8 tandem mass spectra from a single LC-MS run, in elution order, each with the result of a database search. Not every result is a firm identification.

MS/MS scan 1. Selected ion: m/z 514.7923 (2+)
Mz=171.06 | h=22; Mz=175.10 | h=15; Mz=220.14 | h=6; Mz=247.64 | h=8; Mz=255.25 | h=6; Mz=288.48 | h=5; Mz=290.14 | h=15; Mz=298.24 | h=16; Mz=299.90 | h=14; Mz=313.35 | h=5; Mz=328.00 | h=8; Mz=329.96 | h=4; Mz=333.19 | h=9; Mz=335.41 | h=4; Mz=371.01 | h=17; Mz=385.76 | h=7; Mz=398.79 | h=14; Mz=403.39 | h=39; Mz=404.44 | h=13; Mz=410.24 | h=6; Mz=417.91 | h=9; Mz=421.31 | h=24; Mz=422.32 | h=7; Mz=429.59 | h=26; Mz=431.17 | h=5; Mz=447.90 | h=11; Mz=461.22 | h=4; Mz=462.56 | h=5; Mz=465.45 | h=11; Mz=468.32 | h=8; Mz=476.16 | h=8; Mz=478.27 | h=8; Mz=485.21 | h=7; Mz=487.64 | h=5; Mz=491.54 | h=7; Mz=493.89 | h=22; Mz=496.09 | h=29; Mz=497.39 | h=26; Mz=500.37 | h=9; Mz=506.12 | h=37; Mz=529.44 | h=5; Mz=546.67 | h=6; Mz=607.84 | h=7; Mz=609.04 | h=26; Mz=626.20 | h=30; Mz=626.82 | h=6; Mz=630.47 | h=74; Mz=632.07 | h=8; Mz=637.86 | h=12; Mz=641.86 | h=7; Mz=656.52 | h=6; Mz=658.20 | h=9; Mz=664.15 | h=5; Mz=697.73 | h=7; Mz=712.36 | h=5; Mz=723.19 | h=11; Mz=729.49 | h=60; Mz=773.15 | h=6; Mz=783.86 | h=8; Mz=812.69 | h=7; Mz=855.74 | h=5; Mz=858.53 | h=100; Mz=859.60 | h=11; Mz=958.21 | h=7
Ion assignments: 175.10 = y1, 290.14 = y2, 403.39 = y3, 630.47 = y5, 729.49 = y6, 858.53 = y7, 465.45 = y8(2+), 171.06 = b2, 299.90 = b3, 626.20 = b6, 712.36 = y6-NH3, 496.09 = b5-NH3, 485.21 = a5, 506.12 = precursor-H2O(2+), 404.44 = y3+i, 859.60 = y7+i
First choice: VAEVNLLDR
Conf.: 99%
Molecular formula: C44H77N13O15 | Calculated mass: 1027.5662 Da | Precursor error: +3.7 ppm | From protein: ACT domain protein (ACWI_22440, A0A1F2PGF4) | Stretches of unproven order: N5-L6

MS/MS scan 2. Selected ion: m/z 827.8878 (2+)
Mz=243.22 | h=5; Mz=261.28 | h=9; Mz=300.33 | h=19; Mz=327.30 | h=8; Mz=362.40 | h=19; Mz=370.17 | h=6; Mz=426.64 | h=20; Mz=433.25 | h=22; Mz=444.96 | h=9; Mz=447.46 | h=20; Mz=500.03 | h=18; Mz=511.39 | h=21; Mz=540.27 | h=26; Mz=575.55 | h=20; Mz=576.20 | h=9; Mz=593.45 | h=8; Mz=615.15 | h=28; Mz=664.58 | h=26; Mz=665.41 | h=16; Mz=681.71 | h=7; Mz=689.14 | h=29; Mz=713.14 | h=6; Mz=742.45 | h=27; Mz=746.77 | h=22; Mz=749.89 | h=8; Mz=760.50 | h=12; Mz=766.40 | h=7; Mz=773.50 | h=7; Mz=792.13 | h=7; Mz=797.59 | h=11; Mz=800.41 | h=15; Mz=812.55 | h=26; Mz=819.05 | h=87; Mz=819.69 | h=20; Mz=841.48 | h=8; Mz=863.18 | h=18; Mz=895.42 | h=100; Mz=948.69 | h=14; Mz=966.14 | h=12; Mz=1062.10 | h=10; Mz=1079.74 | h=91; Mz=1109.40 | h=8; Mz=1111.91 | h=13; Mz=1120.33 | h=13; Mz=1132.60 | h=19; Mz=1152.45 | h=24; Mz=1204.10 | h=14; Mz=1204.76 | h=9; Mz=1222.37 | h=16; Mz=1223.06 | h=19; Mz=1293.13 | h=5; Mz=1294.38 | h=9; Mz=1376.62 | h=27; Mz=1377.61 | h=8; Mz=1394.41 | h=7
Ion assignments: 362.40 = y3, 433.25 = y4, 895.42 = y8, 1079.74 = y10, 540.27 = y10(2+), 576.20 = b5, 760.50 = b7, 1109.40 = b10, 1222.37 = b11, 444.96 = b4-H2O, 742.45 = b7-H2O, 261.28 = y2 or b2, 689.14 = b6 or y13-H2O(2+), 1376.62 = b13-H2O or y13-H2O, 819.05 = precursor-H2O(2+)
First choice: MEDSLLASM[Oxidation]DIATNK
Conf.: 99%
Molecular formula: C67H115N17O27S2 | Calculated mass: 1653.7590 Da | Precursor error: +1.3 ppm | Stretches of unproven order: M1-L5, L6-A7, S8-D10, T13-K15

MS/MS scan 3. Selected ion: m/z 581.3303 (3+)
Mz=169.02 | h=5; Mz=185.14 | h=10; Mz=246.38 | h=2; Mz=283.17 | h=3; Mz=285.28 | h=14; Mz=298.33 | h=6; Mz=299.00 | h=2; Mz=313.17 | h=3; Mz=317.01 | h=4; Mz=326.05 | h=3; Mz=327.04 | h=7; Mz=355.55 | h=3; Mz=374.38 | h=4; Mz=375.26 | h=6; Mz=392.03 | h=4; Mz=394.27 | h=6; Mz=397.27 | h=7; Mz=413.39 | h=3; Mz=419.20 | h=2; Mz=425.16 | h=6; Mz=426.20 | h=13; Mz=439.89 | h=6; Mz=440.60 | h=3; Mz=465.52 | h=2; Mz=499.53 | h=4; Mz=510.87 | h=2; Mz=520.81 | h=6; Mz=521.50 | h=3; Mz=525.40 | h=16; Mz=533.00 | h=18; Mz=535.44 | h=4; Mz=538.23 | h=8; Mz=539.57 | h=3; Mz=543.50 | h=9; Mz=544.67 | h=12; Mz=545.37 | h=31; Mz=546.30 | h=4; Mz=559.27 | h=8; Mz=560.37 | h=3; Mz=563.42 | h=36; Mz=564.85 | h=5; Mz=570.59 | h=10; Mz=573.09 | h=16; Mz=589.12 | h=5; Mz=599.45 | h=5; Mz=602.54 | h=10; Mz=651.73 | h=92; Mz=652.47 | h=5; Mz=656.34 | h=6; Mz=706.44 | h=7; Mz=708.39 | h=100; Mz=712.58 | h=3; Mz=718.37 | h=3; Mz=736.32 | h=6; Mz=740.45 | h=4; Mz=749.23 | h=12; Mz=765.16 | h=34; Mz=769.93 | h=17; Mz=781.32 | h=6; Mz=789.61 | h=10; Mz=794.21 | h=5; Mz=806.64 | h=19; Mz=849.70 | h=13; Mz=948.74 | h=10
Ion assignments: 545.37 = y10(2+), 602.54 = y11(2+), 651.73 = y12(2+), 708.39 = y13(2+), 765.16 = y14(2+), 543.50 = y15(3+), 740.45 = b8, 789.61 = b16-H2O(2+)
First choice: GGVLIVNSDLAALKEDK
Conf.: 90%
Molecular formula: C76H132N20O26 | Calculated mass: 1740.9622 Da | Precursor error: +4.0 ppm | From protein: Pyruvate synthase subunit PorC (porC_2, A0A136WE18) | Stretches of unproven order: D9-K17

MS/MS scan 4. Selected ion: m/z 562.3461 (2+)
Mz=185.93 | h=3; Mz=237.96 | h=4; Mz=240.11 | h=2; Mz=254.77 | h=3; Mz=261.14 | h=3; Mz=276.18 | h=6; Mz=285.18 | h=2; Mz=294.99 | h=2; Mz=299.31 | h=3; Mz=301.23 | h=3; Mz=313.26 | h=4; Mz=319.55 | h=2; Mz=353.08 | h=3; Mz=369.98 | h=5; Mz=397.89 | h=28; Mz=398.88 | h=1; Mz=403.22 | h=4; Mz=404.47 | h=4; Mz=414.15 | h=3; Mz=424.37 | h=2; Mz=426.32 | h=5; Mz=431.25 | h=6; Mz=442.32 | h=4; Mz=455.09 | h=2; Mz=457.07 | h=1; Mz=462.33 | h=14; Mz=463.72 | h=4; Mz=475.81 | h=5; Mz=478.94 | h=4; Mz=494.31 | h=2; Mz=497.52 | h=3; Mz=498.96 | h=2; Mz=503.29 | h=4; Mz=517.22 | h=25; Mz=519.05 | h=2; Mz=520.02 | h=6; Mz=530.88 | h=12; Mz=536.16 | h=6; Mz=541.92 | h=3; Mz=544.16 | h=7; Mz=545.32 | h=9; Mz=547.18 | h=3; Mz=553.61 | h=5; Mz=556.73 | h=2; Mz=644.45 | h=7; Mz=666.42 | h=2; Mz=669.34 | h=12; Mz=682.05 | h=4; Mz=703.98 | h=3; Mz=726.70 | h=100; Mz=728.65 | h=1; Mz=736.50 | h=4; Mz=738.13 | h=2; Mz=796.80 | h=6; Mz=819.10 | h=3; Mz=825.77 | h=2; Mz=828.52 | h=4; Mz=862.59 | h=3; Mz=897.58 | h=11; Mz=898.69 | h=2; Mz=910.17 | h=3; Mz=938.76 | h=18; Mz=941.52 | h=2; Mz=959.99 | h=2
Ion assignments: 403.22 = y3, 726.70 = y6, 938.76 = y8, 299.31 = b3
First choice: GQIVPIIDIR
Conf.: 70%
Could also be: LIDILNPTPK (10%)

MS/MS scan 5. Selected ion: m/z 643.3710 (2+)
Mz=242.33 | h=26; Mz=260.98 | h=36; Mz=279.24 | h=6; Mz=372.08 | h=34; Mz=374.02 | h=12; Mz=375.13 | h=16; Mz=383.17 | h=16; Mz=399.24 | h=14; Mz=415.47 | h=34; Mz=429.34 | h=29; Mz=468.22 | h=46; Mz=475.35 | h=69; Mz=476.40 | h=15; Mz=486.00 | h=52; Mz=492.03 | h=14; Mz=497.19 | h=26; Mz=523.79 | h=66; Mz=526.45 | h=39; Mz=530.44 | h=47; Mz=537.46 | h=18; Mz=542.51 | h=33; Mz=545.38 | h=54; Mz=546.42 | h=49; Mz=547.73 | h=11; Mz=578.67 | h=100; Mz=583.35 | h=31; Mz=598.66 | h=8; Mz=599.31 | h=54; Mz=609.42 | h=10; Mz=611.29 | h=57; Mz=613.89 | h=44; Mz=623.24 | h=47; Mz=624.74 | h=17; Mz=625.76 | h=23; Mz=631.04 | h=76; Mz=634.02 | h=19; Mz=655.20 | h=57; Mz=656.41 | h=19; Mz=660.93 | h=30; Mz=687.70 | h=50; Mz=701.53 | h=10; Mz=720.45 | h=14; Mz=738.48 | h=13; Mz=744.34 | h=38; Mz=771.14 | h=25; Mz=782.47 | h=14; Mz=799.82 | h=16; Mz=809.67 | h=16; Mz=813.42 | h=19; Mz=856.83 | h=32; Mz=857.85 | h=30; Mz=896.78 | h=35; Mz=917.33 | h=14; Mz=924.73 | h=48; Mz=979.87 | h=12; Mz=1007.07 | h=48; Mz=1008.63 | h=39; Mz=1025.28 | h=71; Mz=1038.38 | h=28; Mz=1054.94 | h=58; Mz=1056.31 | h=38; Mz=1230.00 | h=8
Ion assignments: 260.98 = y2, 631.04 = y6, 744.34 = y7, 486.00 = y9(2+), 578.67 = y11(2+), 655.20 = b6, 813.42 = b8, 1025.28 = b10, 429.34 = y8(2+) or b4, 634.02 = precursor-H2O(2+)
First choice: EDAILLTGLVNK
Conf.: 99%
Molecular formula: C57H100N14O19 | Calculated mass: 1284.7289 Da | Precursor error: -1.1 ppm | Stretches of unproven order: D2-A3, T7-G8, L9-V10, N11-K12

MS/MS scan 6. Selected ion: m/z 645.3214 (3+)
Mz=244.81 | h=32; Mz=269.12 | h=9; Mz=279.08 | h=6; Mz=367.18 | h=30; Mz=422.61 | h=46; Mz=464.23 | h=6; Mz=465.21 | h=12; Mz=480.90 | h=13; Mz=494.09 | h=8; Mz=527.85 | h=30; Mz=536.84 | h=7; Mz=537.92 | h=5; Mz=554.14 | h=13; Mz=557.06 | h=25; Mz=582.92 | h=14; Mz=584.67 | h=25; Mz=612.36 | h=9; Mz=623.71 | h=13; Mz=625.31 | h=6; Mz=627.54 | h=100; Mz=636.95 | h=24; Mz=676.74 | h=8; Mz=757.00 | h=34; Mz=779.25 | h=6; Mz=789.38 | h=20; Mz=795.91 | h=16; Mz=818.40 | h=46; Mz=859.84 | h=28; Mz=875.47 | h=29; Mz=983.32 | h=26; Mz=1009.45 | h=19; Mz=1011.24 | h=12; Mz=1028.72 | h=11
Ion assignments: 269.12 = y5(2+), 779.25 = y7, 554.14 = y10(2+), 676.74 = y12(2+), 875.47 = y16(2+), 757.00 = b14(2+), 1009.45 = b10-H2O
First choice: ALSPTIDEISQELDAGM[Oxidation]K
Conf.: 90%
Molecular formula: C81H136N20O32S | Calculated mass: 1932.9350 Da | Precursor error: +3.8 ppm | From protein: Thioredoxin (trxA, A0A5D0WT58) | Stretches of unproven order: A1-L2, S3-I6, D7-E8, I9-Q11, E12-L13, A15-K18

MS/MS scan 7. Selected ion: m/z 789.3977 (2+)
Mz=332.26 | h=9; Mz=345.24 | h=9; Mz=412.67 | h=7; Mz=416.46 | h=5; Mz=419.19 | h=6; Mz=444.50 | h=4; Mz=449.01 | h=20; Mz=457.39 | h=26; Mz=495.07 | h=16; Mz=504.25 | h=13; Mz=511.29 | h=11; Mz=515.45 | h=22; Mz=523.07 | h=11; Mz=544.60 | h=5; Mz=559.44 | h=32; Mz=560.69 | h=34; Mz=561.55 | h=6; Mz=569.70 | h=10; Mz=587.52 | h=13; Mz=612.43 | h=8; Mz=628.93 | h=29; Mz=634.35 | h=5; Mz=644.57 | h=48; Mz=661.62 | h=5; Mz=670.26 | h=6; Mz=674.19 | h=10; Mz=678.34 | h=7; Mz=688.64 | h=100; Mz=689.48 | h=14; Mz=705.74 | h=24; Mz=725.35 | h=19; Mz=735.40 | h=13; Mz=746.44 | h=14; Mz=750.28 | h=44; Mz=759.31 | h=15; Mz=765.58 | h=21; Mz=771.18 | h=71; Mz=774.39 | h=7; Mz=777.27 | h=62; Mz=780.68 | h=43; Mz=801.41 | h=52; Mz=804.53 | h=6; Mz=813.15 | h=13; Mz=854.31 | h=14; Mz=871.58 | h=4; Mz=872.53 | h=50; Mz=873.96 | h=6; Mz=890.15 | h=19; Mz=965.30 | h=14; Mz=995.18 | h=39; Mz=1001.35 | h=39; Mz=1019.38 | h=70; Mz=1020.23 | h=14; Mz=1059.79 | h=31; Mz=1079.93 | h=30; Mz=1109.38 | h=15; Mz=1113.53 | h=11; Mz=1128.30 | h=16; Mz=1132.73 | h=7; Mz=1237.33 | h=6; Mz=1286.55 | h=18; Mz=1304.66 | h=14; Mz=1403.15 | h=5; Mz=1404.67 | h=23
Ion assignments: 444.50 = y4, 801.41 = y7, 872.53 = y8, 1132.73 = y10, 345.24 = b4, 777.27 = b8, 890.15 = b9, 1304.66 = b13, 670.26 = y6-H2O, 759.31 = b8-H2O, 1001.35 = b10-H2O, 1286.55 = b13-H2O, 678.34 = a7, 559.44 = y5 or b6, 1019.38 = y9 or b10, 780.68 = precursor-H2O(2+)
First choice: GGDDTLFALEDGIVR
Conf.: 99%
Molecular formula: C68H108N18O25 | Calculated mass: 1576.7733 Da | Precursor error: +4.8 ppm | From protein: Large ribosomal subunit protein bL27 (rpmA, A0A1F2PI18) | Stretches of unproven order: G1-D4, L6-F7, E10-D11, G12-I13, V14-R15

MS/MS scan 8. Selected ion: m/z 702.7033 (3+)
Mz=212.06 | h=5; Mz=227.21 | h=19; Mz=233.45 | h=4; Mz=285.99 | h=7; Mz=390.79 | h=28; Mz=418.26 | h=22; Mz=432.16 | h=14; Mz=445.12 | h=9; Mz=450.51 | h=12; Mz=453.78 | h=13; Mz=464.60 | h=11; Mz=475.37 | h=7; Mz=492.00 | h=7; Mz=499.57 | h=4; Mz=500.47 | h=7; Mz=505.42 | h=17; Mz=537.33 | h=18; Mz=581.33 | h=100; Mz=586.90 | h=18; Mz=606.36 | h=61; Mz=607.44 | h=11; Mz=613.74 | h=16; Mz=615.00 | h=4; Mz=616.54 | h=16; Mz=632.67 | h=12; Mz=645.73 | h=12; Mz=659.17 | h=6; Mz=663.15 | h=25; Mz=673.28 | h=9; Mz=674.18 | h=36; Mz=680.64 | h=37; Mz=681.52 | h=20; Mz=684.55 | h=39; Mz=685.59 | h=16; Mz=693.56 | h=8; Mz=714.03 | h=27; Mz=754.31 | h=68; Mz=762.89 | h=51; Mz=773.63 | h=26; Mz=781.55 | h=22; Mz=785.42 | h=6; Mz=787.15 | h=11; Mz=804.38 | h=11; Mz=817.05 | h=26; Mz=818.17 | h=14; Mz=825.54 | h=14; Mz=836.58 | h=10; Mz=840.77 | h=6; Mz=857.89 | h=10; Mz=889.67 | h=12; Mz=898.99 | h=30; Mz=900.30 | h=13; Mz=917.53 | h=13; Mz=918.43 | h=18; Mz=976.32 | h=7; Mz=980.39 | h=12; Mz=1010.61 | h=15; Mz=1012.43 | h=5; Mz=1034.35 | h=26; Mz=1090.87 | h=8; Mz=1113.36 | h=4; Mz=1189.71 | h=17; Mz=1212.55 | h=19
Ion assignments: 418.26 = y3, 581.33 = y4, 680.64 = y5, 781.55 = y6, 1189.71 = y10, 804.38 = b8, 917.53 = b9, 1212.55 = b12, 714.03 = b14(2+), 673.28 = b7-H2O, 450.51 = b9-H2O(2+), 754.31 = b15-H2O(2+), 681.52 = y5+i
First choice: TANEAGM[Oxidation]IIPVVITVYQDR
Conf.: 90%
Molecular formula: C92H152N24O30S | Calculated mass: 2105.0827 Da | Precursor error: +2.6 ppm | From protein: Large ribosomal subunit protein uL11 (rplK, A0A1F2PEE3) | Stretches of unproven order: T1-I8, P10-V12, Q17-R19

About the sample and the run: Species listed for the study: Acetobacterium wieringae and Anaerotignum neopropionicum DSM 3847. Sample details: strain: Acetobacterium wieringae strain JM + Anaerotignum neopropionicum DSM 3847; material: cell pellet; treatment: carbon monoxide with 20 mM acetate; medium: basal medium with 1 mM formate, 0.1 g/L yeast extract, 20 mM acetate, CO/N2/CO2 (50:30:20) headspace; time: day 15; extract: SDS lysate, in-gel trypsin digest; fraction: gel slice 4. Digestion protease: trypsin. Precursors were fragmented using CID; instrument: LTQ Orbitrap. MS2 resolution: low (0.5 m/z tolerance).